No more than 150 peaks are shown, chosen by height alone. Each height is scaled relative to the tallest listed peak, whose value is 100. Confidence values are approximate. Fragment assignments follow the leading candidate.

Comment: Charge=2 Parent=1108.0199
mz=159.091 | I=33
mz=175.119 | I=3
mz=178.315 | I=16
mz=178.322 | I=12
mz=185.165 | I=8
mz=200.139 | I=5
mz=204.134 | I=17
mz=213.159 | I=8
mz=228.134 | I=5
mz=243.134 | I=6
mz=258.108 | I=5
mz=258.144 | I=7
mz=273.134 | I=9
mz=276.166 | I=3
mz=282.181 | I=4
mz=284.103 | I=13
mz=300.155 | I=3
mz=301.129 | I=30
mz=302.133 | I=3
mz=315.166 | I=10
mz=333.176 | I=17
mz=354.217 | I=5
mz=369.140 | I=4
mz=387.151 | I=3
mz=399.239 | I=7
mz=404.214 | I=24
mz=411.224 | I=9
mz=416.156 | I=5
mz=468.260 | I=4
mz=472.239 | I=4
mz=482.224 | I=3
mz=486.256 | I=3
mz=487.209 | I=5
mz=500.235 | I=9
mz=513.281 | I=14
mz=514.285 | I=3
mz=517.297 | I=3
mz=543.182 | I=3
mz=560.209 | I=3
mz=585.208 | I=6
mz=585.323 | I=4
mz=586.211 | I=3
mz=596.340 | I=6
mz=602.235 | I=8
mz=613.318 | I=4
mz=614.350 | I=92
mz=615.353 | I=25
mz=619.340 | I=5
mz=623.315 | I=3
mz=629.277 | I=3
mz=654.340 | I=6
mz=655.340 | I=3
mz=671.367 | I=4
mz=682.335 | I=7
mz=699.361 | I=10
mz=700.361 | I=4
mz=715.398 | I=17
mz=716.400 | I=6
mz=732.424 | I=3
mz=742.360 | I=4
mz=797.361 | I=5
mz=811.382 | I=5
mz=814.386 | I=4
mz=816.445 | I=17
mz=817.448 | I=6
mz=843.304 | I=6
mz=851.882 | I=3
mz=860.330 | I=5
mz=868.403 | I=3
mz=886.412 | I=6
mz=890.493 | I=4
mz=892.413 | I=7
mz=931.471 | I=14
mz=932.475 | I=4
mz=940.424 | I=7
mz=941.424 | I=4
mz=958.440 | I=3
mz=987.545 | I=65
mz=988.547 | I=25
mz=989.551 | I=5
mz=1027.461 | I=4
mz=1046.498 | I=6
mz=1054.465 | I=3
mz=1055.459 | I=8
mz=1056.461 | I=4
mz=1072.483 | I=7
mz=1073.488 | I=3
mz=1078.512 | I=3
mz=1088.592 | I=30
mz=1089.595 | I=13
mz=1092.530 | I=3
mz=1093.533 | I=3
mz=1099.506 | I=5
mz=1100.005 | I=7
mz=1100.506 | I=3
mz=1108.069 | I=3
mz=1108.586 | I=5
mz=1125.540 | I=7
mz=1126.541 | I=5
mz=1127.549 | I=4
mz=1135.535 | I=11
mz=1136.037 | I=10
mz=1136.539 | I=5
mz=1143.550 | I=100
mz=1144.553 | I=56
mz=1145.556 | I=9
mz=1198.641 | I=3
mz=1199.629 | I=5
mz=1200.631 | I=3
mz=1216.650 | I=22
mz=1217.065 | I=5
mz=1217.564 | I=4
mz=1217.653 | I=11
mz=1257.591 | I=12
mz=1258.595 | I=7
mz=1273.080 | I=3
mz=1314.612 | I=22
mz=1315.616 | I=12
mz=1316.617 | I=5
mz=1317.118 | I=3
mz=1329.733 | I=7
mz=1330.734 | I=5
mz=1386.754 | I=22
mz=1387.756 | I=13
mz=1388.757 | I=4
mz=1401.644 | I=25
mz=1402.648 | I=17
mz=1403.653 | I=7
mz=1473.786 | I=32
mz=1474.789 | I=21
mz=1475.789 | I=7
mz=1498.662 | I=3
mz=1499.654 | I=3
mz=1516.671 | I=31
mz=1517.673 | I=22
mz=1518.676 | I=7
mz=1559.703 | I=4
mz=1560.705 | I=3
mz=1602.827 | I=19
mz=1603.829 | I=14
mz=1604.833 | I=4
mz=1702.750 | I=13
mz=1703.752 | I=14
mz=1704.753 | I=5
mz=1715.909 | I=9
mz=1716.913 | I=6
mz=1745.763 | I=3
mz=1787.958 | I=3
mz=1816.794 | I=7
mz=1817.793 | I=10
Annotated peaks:
m/z 204.134: y2
m/z 333.176: y3
m/z 404.214: y4
m/z 517.297: y5
m/z 614.350: y6
m/z 715.398: y7
m/z 816.445: y8
m/z 931.471: y9
m/z 1046.498: y10
m/z 1143.550: y11
m/z 1257.591: y12
m/z 1314.612: y13
m/z 1401.644: y14
m/z 1516.671: y15
m/z 1702.750: y16
m/z 851.882: y16++
m/z 1816.794: y17
m/z 213.159: b2
m/z 399.239: b3
m/z 513.281: b4
m/z 699.361: b5
m/z 814.386: b6
m/z 958.440: b8
m/z 1072.483: b9
m/z 315.166: y3-H2O
m/z 596.340: y6-H2O
m/z 1125.540: y11-H2O
m/z 1498.662: y15-H2O
m/z 1499.654: y15-NH3
m/z 682.335: b5-NH3
m/z 797.361: b6-NH3
m/z 940.424: b8-H2O
m/z 1054.465: b9-H2O
m/z 1055.459: b9-NH3
m/z 185.165: a2
m/z 671.367: a5
m/z 1099.506: p-NH3++
m/z 258.108: internal AEG
m/z 273.134: internal WN-CO
m/z 282.181: internal PLA
m/z 300.155: internal TTP
m/z 301.129: internal WN
m/z 411.224: internal PLAE
m/z 416.156: internal NWD
m/z 487.209: internal WNW
m/z 602.235: internal WNWD
m/z 159.091: imm. W
m/z 302.133: internal WN iso1
m/z 514.285: b4 iso1
m/z 615.353: y6 iso1
m/z 700.361: b5 iso1
m/z 716.400: y7 iso1
m/z 817.448: y8 iso1
m/z 932.475: y9 iso1
m/z 941.424: b8-H2O iso1
m/z 1056.461: b9-NH3 iso1
m/z 1073.488: b9 iso1
m/z 1100.005: p-NH3++ iso1
m/z 1100.506: p-NH3++ iso2
m/z 1126.541: y11-H2O iso1
m/z 1127.549: y11-H2O iso2
m/z 1144.553: y11 iso1
m/z 1145.556: y11 iso2
m/z 1258.595: y12 iso1
m/z 1315.616: y13 iso1
m/z 1316.617: y13 iso2
m/z 1402.648: y14 iso1
m/z 1403.653: y14 iso2
m/z 1517.673: y15 iso1
m/z 1518.676: y15 iso2
m/z 1703.752: y16 iso1
m/z 1704.753: y16 iso2
m/z 1817.793: y17 iso1
Proposed peptides:
- LVWNWDSGNPDDTTPLAEGK - 0.50
- LVWNWDSGNPDDTTPIAEGK - 0.50
Neutral mass: 2214.025 Da
Likely also present: NLADFMAQYPATNVEVAGHTDSVGPDAYNQK, charge 3, m/z 1108.52; its peaks: b2 228.134, y5 623.315, y8 892.413, y10 1078.512, y15 1559.703

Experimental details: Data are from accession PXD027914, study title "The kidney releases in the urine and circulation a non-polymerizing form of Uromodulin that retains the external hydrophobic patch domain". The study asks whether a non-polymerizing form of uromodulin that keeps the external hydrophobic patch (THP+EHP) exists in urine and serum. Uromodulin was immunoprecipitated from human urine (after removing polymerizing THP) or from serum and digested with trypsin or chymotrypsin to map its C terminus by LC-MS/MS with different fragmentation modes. Sample conditions: organism: Homo sapiens; method: Orbitrap Fusion Lumos, trypsin digest, EThcD. Protein cleavage by trypsin. These are HCD spectra.